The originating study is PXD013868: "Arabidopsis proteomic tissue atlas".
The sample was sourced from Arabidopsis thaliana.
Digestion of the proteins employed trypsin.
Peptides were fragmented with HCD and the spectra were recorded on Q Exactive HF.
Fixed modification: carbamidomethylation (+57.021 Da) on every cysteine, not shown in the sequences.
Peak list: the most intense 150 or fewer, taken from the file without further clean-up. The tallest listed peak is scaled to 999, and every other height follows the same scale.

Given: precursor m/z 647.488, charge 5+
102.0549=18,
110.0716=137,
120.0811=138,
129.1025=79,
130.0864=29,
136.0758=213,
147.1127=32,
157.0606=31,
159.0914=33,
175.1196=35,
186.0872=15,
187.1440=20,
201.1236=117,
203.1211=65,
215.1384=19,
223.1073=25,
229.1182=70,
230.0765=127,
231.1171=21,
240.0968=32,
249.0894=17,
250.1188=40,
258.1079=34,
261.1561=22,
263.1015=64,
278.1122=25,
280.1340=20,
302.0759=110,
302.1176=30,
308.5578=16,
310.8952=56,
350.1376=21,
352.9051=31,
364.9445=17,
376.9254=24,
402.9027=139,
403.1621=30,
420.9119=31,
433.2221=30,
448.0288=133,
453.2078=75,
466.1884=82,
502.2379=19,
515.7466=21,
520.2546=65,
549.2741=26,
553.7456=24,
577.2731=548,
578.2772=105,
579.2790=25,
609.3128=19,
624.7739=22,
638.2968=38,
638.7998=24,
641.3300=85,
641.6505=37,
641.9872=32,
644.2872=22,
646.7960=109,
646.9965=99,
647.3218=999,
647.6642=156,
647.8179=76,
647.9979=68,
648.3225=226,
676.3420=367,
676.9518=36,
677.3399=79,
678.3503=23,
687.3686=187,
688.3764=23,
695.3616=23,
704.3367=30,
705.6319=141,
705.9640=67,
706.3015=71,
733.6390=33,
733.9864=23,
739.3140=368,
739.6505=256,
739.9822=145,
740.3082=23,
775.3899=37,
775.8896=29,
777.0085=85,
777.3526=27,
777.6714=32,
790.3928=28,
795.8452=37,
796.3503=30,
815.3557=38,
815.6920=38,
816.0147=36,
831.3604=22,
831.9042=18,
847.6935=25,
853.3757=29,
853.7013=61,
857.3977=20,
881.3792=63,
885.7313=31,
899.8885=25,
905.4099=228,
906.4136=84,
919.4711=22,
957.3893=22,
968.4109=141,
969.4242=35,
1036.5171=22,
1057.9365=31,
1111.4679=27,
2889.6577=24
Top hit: RFESGVNDLTSNDHAGEELGHSGMNIMCR, probability 0.99
Modifications: only the fixed ones | Monoisotopic mass: 3232.4084 Da | Explained intensity: 51% | Backbone bonds with an ion: 19 of 28 | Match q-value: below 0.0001
Fragment annotation: y1 at 175.12; y3 at 466.19; y7 at 881.38; y8 at 968.41; y11^2 at 638.30; y14^2 at 795.85; y15^2 at 831.36; y16^2 at 899.89; y17^2 at 957.39; y19^2 at 1057.94; y19^3 at 705.63; y20^3 at 739.31; y21^3 at 777.01; y22^3 at 815.36; y23^3 at 853.38; b3 at 433.22; b4 at 520.25; b5 at 577.27; b6 at 676.34; b7 at 790.39; b8 at 905.41; b8^2 at 453.21; b24^3 at 847.69; b25^3 at 885.73; b4-H2O at 502.24; b5-H2O^2 at 280.13; a5 at 549.27; int. LT-CO at 187.14; int. DL-CO at 201.12; int. LT at 215.14; int. DL at 229.12; int. ND at 230.08; int. AGE-H2O at 240.10; int. AGE at 258.11; imm. E at 102.05; imm. H at 110.07; imm. F at 120.08; b5 iso1 at 578.28; b5 iso2 at 579.28; y11^2 iso1 at 638.80; b6 iso1 at 677.34; y19^3 iso1 at 705.96; y19^3 iso2 at 706.30; y20^3 iso1 at 739.65; y20^3 iso2 at 739.98; y14^2 iso1 at 796.35; y22^3 iso1 at 815.69; b8 iso1 at 906.41